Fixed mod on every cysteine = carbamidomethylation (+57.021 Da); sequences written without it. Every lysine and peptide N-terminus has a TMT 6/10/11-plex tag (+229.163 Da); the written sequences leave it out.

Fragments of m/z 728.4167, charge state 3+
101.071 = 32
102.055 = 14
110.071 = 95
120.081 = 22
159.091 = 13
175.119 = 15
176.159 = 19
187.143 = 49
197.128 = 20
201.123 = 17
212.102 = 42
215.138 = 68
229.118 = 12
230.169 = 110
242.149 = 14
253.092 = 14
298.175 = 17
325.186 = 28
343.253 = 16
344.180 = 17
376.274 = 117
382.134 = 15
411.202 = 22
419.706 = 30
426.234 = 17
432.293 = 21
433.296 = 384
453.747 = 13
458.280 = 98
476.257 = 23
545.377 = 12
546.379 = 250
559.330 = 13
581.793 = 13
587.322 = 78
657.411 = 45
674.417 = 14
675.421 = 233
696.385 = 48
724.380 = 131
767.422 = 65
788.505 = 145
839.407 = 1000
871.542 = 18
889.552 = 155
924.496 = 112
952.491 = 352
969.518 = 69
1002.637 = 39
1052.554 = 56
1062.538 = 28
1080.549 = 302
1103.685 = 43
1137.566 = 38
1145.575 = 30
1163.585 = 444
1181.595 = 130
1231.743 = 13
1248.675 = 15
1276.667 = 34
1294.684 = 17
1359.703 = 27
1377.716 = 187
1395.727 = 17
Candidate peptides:
- LDEHDIQTLTLEIGK - very high
Formula: C91[13C]8H165N21[15N]2O31; Calculated monoisotopic mass: 2182.2251 Da; Mass error: +1.5 ppm; Share of listed intensity explained: 90%; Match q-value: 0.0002; From protein: NACHT domain-containing protein (NEMVEDRAFT_v1g219373, A7SY65); Order taken from the database: none
Peak assignments: 101.07 is imm(Q) | 102.06 is imm(E) | 110.07 is imm(H) | 187.14 is internal-TL-28 | 197.13 is internal-TL-18 | 201.12 is internal-DI-28 | 215.14 is internal-TL | 229.12 is internal-DI | 230.17 is cleaved tag | 242.15 is internal-IQ | 253.09 is internal-HD | 343.25 is b1 | 344.18 is internal-TLE | 376.27 is y1 | 382.13 is internal-DEH | 411.20 is b5-18(2+) | 433.30 is y2 | 458.28 is b2 | 546.38 is y3 | 559.33 is a3 | 587.32 is b3 | 657.41 is y4-18 | 675.42 is y4 | 696.39 is a4 | 724.38 is b4 | 788.51 is y5 | 839.41 is b5 | 871.54 is y6-18 | 889.55 is y6 | 924.50 is a6 | 952.49 is b6 | 1002.64 is y7 | 1052.55 is a7 | 1062.54 is b7-18 | 1080.55 is b7 | 1103.69 is y8 | 1163.59 is b8-18 | 1181.60 is b8 | 1231.74 is y9 | 1276.67 is b9-18 | 1294.68 is b9 | 1377.72 is b10-18 | 1395.73 is b10

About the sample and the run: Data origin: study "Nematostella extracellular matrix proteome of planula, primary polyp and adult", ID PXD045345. Sample from Nematostella vectensis. Conditions of this sample: material: decellularized mesoglea (extracellular matrix). The proteins were cleaved with trypsin. Tandem mass spectra were obtained on Q Exactive.